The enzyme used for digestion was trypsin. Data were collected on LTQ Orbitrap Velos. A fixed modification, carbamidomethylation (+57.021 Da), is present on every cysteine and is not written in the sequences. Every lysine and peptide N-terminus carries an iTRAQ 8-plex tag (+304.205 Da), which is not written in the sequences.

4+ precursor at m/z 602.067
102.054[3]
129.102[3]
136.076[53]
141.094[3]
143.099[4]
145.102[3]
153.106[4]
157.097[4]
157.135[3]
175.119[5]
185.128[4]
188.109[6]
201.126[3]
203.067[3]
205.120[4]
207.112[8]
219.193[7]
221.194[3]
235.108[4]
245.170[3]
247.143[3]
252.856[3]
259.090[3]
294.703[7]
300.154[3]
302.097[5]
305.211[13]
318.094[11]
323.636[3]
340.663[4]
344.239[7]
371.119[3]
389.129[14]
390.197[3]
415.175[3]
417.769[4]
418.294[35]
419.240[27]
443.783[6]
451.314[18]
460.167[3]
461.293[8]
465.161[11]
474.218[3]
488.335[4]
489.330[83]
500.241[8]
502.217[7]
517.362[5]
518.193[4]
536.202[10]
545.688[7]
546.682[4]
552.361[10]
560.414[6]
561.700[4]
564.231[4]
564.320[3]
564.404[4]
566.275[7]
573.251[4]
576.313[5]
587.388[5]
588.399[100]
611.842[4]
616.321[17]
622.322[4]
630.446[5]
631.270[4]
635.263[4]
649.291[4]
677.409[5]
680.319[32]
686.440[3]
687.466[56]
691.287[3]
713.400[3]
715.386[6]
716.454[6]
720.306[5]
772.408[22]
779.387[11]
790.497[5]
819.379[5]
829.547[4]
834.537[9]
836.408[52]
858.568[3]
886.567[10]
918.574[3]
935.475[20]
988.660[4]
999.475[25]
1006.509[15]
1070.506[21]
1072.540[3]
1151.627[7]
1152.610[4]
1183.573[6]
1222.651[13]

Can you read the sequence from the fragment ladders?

For the precursor at m/z 602.067 in charge state 4+, the neutral mass is 2404.239 Da.

y-ion series, C-terminus onward, starting at 19.018 (water plus a proton):
y1 175.119: +156.101 = R
y3 419.240: +244.121 = a gap that fits F + P, or L/I + M (order open)
y4 566.275: +147.035 = M(+15.99)
y5 680.319: +114.044 = N
y6 779.387: +99.068 = V
y7 836.408: +57.021 = G
y8 999.475: +163.067 = Y
y9 1070.506: +71.031 = A
Subtracting the last y ion from MH+: 1334.74 = an unread stretch

b ions, from the N-terminus, starting at a proton (1.007):
b1 418.294: +417.287 = L/I with the terminal +304.21
b2 489.330: +71.036 = A
b3 588.399: +99.069 = V
b4 687.466: +99.067 = V
b5 834.537: +147.071 = F
b? 1151.627: +317.090 = an unread stretch
b? 1222.651: +71.024 = A

Given the precursor mass, the b ion at 1222.651 and the y ion at 1070.506 break bonds that are 113.10 apart: L/I

These singly charged ions give only part of the sequence: LAVVF[gap 317.090]ALAYGVNM[+15.9949][gap 244.121]R. Mass does not tell L from I, so L stands for either.

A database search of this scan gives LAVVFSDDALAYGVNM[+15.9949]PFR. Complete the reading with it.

Gap 317.090 -> SDD (317.086)
Gap 244.121 -> PF (244.121)
The peptide's calculated mass is 2404.240 Da.

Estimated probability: 0.99
Marked peaks: internal GV-28 (129.102), imm Y (136.076), internal GV (157.097), internal AL-28 (157.135), y1 (175.119), internal AL (185.128), internal SD (203.067), internal FS-28 (207.112), internal FS (235.108), internal VF (247.143), internal DAL (300.154), internal DDA (302.097), intact tag (305.211), internal SDD (318.094), y5^2+ (340.663), internal SDDA (389.129), y6^2+ (390.197), b1 (418.294), y3 (419.240), internal FSDD (465.161), b2 (489.330), y8^2+ (500.241), a3 (560.414), y4 (566.275), b3 (588.399), y5-64 (616.321), y5 (680.319), b4 (687.466), y6-64 (715.386), y7-64 (772.408), y6 (779.387), y7-17 (819.379), b5 (834.537), y7 (836.408), y8-64 (935.475), y8 (999.475), y9-64 (1006.509), y9 (1070.506), b8 (1151.627), b9 (1222.651)